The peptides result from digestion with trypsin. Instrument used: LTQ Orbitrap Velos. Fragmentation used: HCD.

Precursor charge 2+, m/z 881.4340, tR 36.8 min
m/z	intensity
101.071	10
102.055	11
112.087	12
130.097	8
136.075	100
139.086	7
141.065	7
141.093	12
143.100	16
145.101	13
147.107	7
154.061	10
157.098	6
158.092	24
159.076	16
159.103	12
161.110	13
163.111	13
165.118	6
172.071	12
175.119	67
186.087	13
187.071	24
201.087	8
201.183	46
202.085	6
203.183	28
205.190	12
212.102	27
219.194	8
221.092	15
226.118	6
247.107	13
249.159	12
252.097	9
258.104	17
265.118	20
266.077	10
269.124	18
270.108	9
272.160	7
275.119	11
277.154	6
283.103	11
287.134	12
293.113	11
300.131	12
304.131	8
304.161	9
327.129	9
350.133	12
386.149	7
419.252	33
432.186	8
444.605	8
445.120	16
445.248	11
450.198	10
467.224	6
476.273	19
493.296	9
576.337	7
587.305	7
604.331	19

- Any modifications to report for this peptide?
  Yes, an iTRAQ 8-plex tag on the N-terminus.

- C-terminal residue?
  Arginine, symbol R.

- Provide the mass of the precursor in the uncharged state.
  By the relation M = (m/z − 1.00728) × 2, M is 1760.853 Da.

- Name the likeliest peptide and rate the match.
  [+304.2054]-NGQYGEASALYER (0.99)

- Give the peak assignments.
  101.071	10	imm. Q
102.055	11	imm. E
112.087	12	imm. R-NH3
130.097	8	?
136.075	100	imm. Y
139.086	7	?
141.065	7	?
141.093	12	?
143.100	16	?
145.101	13	?
147.107	7	?
154.061	10	?
157.098	6	?
158.092	24	y1-NH3
159.076	16	?
159.103	12	?
161.110	13	?
163.111	13	?
165.118	6	?
172.071	12	?
175.119	67	y1
186.087	13	?
187.071	24	?
201.087	8	?
201.183	46	?
202.085	6	?
203.183	28	?
205.190	12	?
212.102	27	?
219.194	8	?
221.092	15	?
226.118	6	?
247.107	13	?
249.159	12	?
252.097	9	?
258.104	17	int(GEA)
265.118	20	?
266.077	10	?
269.124	18	?
270.108	9	?
272.160	7	int(SAL)
275.119	11	?
277.154	6	?
283.103	11	?
287.134	12	y2-NH3
293.113	11	?
300.131	12	?
304.131	8	?
304.161	9	y2
327.129	9	?
350.133	12	int(YGE)
386.149	7	?
419.252	33	b1
432.186	8	?
444.605	8	?
445.120	16	?
445.248	11	?
450.198	10	y3-NH3
467.224	6	y3
476.273	19	b2
493.296	9	?
576.337	7	a3
587.305	7	b3-NH3
604.331	19	b3

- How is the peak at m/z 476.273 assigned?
  m/z 476.273 corresponds to b2, i.e. the first 2 residues (NG), charge 1+.